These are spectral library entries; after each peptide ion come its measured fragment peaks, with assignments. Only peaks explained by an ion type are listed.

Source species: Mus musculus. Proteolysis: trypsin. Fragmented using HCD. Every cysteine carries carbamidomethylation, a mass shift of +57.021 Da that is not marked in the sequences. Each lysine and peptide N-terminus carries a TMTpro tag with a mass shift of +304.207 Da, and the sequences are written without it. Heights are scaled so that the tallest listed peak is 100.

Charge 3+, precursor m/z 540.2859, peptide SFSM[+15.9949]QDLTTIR
(120.081 36) "immonium F"
(158.092 5) "y1-NH3"
(175.119 36) "y1"
(217.064 6) "int(SM[+15.9949]-H2O)"
(235.075 5) "int(SM[+15.9949])"
(244.093 14) "int(QD)"
(271.177 6) "y2-NH3"
(276.101 7) "int(M[+15.9949]Q)"
(288.203 10) "y2"
(305.214 6) "intact tag"
(389.251 28) "y3"
(392.247 51) "b1"
(414.733 11) "y7-H2O²⁺"
(490.299 81) "y4"
(511.320 15) "a2"
(518.954 7) "precursor-CH4SO³⁺"
(585.372 6) "y5-H2O"
(598.353 10) "a3"
(603.383 95) "y5"
(608.337 93) "b3-H2O"
(626.347 73) "b3"
(700.398 7) "y6-H2O"
(709.384 9) "b4-CH4SO"
(718.409 100) "y6"
(755.372 6) "b4-H2O"
(773.383 41) "b4"
(828.456 12) "y7-H2O"
(829.442 42) "y7-NH3"
(846.468 80) "y7"
(952.470 6) "b6-CH4SO"
(1016.468 14) "b6"
Confidence: 0.99

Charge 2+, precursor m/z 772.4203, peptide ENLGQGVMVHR
(158.092 10) "y1-NH3"
(175.119 100) "y1"
(295.152 15) "y2-NH3"
(305.214 11) "intact tag"
(312.178 25) "y2"
(406.262 10) "a1"
(411.246 10) "y3"
(434.257 47) "b1"
(542.288 13) "y4"
(548.300 28) "b2"
(633.389 10) "a3"
(661.384 25) "b3"
(685.364 8) "b10²⁺"
(698.377 28) "y6"
(718.403 13) "b4"
(763.415 28) "precursor-H2O²⁺"
(763.907 85) "precursor-NH3²⁺"
(826.434 8) "y7"
(846.464 23) "b5"
(883.457 48) "y8"
(903.483 23) "b6"
(974.558 9) "a7"
(996.541 29) "y9"
(1002.554 31) "b7"
(1093.552 13) "y10-NH3"
(1110.583 86) "y10"
(1133.593 36) "b8"
(1232.664 37) "b9"
(1341.725 7) "a10"
(1369.712 36) "b10"
Confidence: 0.99

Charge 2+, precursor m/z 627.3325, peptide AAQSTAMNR
(158.093 21) "y1-NH3"
(175.119 99) "y1"
(272.135 46) "y2-NH3"
(289.162 15) "y2"
(305.214 15) "intact tag"
(348.257 21) "a1"
(376.251 69) "b1"
(403.176 23) "y3-NH3"
(420.202 12) "y3"
(447.289 32) "b2"
(491.240 18) "y4"
(575.348 44) "b3"
(592.286 13) "y5"
(618.328 66) "precursor-H2O²⁺"
(618.820 83) "precursor-NH3²⁺"
(644.368 9) "b4-H2O"
(662.380 26) "b4"
(679.319 34) "y6"
(745.415 16) "b5-H2O"
(763.426 32) "b5"
(790.350 8) "y7-NH3"
(807.378 35) "y7"
(816.454 19) "b6-H2O"
(834.464 84) "b6"
(878.415 100) "y8"
(965.506 38) "b7"
(1079.552 37) "b8"
Confidence: 0.99

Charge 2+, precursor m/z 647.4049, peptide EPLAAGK
(183.149 2) "int(PL-CO)"
(211.144 3) "int(PL)"
(282.182 2) "int(PLA)"
(305.214 11) "intact tag"
(406.262 13) "a1"
(430.781 3) "y6²⁺"
(434.257 84) "b1"
(451.321 12) "y1"
(508.342 20) "y2"
(531.311 2) "b2"
(579.380 22) "y3"
(616.400 7) "a3"
(638.401 4) "precursor-H2O²⁺"
(638.890 3) "precursor-NH3²⁺"
(644.394 16) "b3"
(650.416 21) "y4"
(687.436 2) "a4"
(715.431 15) "b4"
(763.499 3) "y5"
(786.469 16) "b5"
(843.489 6) "b6"
(860.553 100) "y6"
Confidence: 0.99

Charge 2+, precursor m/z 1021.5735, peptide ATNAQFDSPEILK
(227.102 9) "int(PE)"
(305.214 27) "intact tag"
(348.257 16) "a1"
(376.251 45) "b1"
(451.320 99) "y1"
(477.299 20) "b2"
(564.404 56) "y2"
(591.342 33) "b3"
(634.386 10) "a4"
(662.380 44) "b4"
(677.488 25) "y3"
(762.439 11) "a5"
(790.438 60) "b5"
(903.583 79) "y5"
(909.508 9) "a6"
(937.505 29) "b6"
(990.615 92) "y6"
(1052.533 100) "b7"
(1105.641 30) "y7"
(1139.564 54) "b8"
(1252.712 31) "y8"
(1365.663 25) "b10"
(1380.771 15) "y9"
(1450.753 9) "a11"
(1451.805 9) "y10"
(1478.749 32) "b11"
(1565.854 9) "y11"
(1591.828 24) "b12"
(1666.897 13) "y12"
Confidence: 0.99

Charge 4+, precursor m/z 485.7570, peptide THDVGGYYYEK
(136.076 100) "immonium Y"
(278.114 4) "int(GGY)"
(281.681 3) "y2-H2O²⁺"
(305.214 5) "intact tag"
(329.678 11) "b3²⁺"
(379.212 6) "b4²⁺"
(406.263 4) "b1"
(407.723 4) "b5²⁺"
(436.234 30) "b6²⁺"
(451.321 40) "y1"
(517.766 12) "b7²⁺"
(562.353 6) "y2-H2O"
(580.363 18) "y2"
(599.297 3) "b8²⁺"
(743.425 4) "y3"
(871.458 3) "b6"
Confidence: 0.99